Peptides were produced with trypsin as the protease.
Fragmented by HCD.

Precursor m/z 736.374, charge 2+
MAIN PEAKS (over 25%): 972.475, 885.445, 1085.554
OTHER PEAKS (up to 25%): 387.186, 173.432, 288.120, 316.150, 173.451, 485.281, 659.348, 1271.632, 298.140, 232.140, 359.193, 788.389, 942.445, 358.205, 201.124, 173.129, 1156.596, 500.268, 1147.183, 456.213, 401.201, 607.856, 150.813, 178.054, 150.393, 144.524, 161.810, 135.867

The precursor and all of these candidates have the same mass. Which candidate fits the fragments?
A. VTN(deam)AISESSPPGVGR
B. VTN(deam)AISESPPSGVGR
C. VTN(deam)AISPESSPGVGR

Best fit: C

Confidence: 99%
Fragment ions: y2 (232.14), y5 (485.28), y7 (659.35), y8 (788.39), y9 (885.45), y10 (972.48), y11 (1085.55), y12 (1156.60), y13 (1271.63), b2 (201.12), b3 (316.15), b4 (387.19), b5 (500.27), b3-18 (298.14), a2 (173.13), a4 (359.19), int. TN(deam)A (288.12), int. TN(deam)AI (401.20)